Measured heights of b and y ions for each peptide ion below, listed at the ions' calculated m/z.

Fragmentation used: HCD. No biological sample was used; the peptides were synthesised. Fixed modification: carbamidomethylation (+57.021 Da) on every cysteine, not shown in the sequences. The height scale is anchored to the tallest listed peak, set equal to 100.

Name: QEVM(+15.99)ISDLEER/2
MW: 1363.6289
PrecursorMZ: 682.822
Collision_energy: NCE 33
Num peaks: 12
175.119 61 y1
258.108 40 b2
304.162 33 y2
357.177 10 b3
433.204 8 y3
546.288 27 y4
661.315 17 y5
748.347 100 y6
819.355 10 b7
861.431 60 y7
1008.467 20 y8
1107.535 21 y9

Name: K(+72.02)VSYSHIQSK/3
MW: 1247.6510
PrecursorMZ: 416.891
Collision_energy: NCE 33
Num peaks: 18
147.113 35 y1
181.605 24 y3^2
234.145 61 y2
300.192 19 b2
306.677 33 y5^2
350.193 46 y6^2
362.203 38 y3
387.224 18 b3
387.693 4 b6^2
431.725 17 y7^2
475.241 56 y8^2
475.287 69 y4
524.775 14 y9^2
612.346 42 y5
699.378 100 y6
774.378 4 b6
862.442 20 y7
949.474 31 y8

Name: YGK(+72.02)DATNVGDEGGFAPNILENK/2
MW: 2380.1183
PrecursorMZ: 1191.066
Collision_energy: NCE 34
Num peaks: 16
147.113 16 y1
221.092 5 b2
261.156 59 y2
390.198 29 y3
421.208 53 b3
503.282 61 y4
536.235 35 b4
607.272 7 b5
616.366 15 y5
730.409 8 y6
822.363 5 b7
827.462 100 y7
898.499 27 y8
1102.589 9 y10
1159.611 7 y11
1460.702 16 y14

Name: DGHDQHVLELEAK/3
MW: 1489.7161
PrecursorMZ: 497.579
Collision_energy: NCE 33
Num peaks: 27
147.113 66 y1
173.056 4 b2
218.150 71 y2
310.115 19 b3
345.633 73 b6^2
347.193 14 y3
395.167 44 b7^2
425.142 31 b4
451.709 23 b8^2
460.277 26 y4
469.769 7 y8^2
516.231 69 b9^2
533.798 2 y9^2
553.200 30 b5
572.773 12 b10^2
589.319 32 y5
591.312 9 y10^2
637.294 7 b11^2
659.841 3 y11^2
690.259 74 b6
702.403 100 y6
789.327 23 b7
801.472 27 y7
902.411 6 b8
938.531 3 y8
1031.454 14 b9
1144.538 3 b10

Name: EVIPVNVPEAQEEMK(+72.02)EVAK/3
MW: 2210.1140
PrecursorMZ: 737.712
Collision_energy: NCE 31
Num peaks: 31
147.113 34 y1
218.150 26 y2
229.118 100 b2
317.218 10 y3
342.202 17 b3
389.212 3 y6^2
439.255 4 b4
446.261 44 y4
518.255 1 y8^2
538.324 3 b5
582.284 3 y9^2
646.377 23 y5
730.851 38 y12^2
751.435 25 b7
777.417 32 y6
780.385 5 y13^2
848.488 1 b8
906.460 32 y7
935.467 9 y16^2
977.530 8 b9
1035.503 28 y8
1041.543 3 y18^2
1048.567 3 b10
1163.561 13 y9
1176.626 10 b11
1234.598 4 y10
1363.641 1 y11
1460.694 34 y12
1559.762 1 y13
1565.752 2 b14
1673.805 1 y14

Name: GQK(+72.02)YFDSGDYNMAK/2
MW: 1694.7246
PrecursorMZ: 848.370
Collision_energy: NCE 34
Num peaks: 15
147.113 12 y1
186.087 34 b2
218.150 17 y2
349.190 15 y3
386.203 100 b3
463.233 23 y4
549.267 7 b4
626.297 29 y5
741.324 4 y6
798.345 17 y7
885.377 43 y8
1000.404 32 y9
1147.472 64 y10
1310.536 51 y11
1510.652 13 y12

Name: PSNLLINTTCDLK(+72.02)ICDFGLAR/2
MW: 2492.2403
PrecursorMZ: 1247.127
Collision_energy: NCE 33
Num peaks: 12
175.119 25 y1
185.092 13 b2
246.156 10 y2
299.135 92 b3
412.219 100 b4
416.262 14 y4
525.303 41 b5
563.330 66 y5
638.387 12 b6
678.357 8 y6
752.430 4 b7
1855.868 10 y15

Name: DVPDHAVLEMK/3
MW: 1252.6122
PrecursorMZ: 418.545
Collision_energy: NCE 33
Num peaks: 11
147.113 100 y1
215.103 28 b2
278.153 75 y2
407.196 9 y3
414.226 37 y7^2
471.739 12 y8^2
520.280 11 y4
619.348 16 y5
690.385 33 y6
827.444 16 y7
942.471 9 y8

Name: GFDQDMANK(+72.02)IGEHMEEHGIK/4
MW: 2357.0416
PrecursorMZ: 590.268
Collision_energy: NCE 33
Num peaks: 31
147.113 71 y1
205.097 36 b2
260.197 11 y2
292.164 2 y5^2
317.218 24 y3
320.124 19 b3
448.183 7 b4
454.277 21 y4
490.735 33 y8^2
493.914 4 y12^3
555.256 8 y9^2
563.210 16 b5
583.320 12 y5
583.767 100 y10^2
640.309 77 y11^2
694.250 6 b6
700.291 3 b18^3
712.362 20 y6
740.367 33 y12^2
765.287 3 b7
797.388 34 y13^2
832.907 40 y14^2
843.403 35 y7
879.330 3 b8
898.427 11 y15^2
955.940 14 y16^2
980.462 26 y8
1021.423 9 b17^2
1109.504 4 y9
1166.526 50 y10
1279.610 21 y11

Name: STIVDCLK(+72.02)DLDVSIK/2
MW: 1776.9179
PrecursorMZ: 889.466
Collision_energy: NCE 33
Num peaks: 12
147.113 47 y1
189.087 50 b2
260.197 18 y2
302.171 74 b3
347.229 86 y3
401.239 23 b4
446.297 57 y4
561.324 49 y5
674.408 39 y6
789.435 89 y7
989.551 100 y8
1102.635 56 y9

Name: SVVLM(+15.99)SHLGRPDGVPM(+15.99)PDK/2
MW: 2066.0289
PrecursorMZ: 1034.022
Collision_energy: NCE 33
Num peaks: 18
147.113 10 y1
187.108 30 b2
262.140 9 y2
286.176 37 b3
359.193 100 y3
399.260 9 b4
603.281 34 y5
683.351 7 b13^2
732.885 9 b14^2
759.371 8 y7
770.387 7 b7
883.471 7 b8
1096.593 5 b10
1184.573 5 y11
1297.657 7 y12
1308.673 13 b12
1365.694 5 b13
1464.763 19 b14